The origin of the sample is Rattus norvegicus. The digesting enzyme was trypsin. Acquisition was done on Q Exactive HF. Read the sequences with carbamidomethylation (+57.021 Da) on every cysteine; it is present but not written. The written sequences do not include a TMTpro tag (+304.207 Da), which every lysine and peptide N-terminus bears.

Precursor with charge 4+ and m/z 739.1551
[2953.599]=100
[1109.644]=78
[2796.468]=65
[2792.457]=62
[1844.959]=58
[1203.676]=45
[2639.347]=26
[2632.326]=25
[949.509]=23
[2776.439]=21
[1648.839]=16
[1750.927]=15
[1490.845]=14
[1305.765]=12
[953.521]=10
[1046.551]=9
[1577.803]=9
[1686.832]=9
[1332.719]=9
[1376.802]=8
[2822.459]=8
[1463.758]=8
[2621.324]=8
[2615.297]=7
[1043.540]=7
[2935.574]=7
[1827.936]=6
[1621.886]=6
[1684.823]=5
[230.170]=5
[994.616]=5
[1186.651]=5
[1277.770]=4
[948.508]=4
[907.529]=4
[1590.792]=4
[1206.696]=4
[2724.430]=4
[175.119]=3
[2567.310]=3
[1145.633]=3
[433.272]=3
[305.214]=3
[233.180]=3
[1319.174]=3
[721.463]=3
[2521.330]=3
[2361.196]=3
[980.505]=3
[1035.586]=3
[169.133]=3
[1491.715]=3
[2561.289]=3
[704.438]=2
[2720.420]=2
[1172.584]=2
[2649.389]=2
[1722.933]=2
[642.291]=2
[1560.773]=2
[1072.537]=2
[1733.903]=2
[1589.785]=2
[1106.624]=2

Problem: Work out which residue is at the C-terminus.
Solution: R, arginine.

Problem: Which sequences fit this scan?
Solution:
- QKEDPVANMEPAQGENKR (almost certain)

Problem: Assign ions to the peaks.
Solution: [(175.12, "y1+"), (305.21, "whole tag"), (433.27, "b1+"), (642.29, "internal PVANME"), (704.44, "y3-NH3+"), (721.46, "y3+"), (907.53, "y5+"), (980.51, "y15++"), (994.62, "b3+"), (1035.59, "y6+"), (1043.54, "b14-H2O++"), (1106.62, "y7+"), (1109.64, "b4+"), (1186.65, "y8-NH3+"), (1203.68, "y8+"), (1206.70, "b5+"), (1277.77, "a6+"), (1305.77, "b6+"), (1332.72, "y9+"), (1376.80, "b7+"), (1463.76, "y10+"), (1490.85, "b8+"), (1560.77, "y11-NH3+"), (1577.80, "y11+"), (1621.89, "b9+"), (1648.84, "y12+"), (1722.93, "a10+"), (1733.90, "b10-NH3+"), (1750.93, "b10+"), (1827.94, "y14-NH3+"), (1844.96, "y14+"), (2521.33, "y17+"), (2953.60, "precursor+")]

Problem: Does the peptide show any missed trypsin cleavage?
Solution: 2, after K2 and K17.